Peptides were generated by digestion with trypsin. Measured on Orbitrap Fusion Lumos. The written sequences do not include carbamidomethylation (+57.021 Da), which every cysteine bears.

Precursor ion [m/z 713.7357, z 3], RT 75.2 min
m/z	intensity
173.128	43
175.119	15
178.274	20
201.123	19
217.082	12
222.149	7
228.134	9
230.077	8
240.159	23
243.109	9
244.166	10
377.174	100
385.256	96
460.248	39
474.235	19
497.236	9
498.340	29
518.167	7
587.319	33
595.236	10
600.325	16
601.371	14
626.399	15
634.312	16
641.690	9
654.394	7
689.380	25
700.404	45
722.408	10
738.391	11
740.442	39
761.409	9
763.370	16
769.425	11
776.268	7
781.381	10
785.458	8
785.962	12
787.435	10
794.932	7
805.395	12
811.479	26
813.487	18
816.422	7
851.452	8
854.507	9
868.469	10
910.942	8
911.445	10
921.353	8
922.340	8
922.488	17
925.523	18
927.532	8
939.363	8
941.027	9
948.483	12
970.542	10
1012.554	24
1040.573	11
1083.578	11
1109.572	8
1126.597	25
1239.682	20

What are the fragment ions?
| m/z | ion |
|---|---|
| 173.128 | a2+ |
| 175.119 | y1+ |
| 201.123 | b2+ |
| 385.256 | y3+ |
| 474.235 | internal PTFQ |
| 498.340 | y4+ |
| 587.319 | internal PTFQL |
| 626.399 | y5+ |
| 700.404 | internal PTFQLI |
| 740.442 | y6+ |
| 769.425 | b7-H2O+ |
| 787.435 | b7+ |
| 811.479 | y7+ |
| 925.523 | y8+ |
| 1012.554 | y9+ |
| 1109.572 | y10-NH3+ |
| 1126.597 | y10+ |
| 1239.682 | y11+ |

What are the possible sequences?
SLPTFQLILNSNANQIPLR
Match confidence: near certain

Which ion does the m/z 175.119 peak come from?
The annotation at m/z 175.119 is y1+, which stands for the last residue (R), charge 1+.

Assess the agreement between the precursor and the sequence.
Calculation gives m/z 713.7355, hence an error of +0.2 ppm.

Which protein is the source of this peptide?
Minichromosome maintenance protein 5 (MCM5, P29496), residues 131 to 149.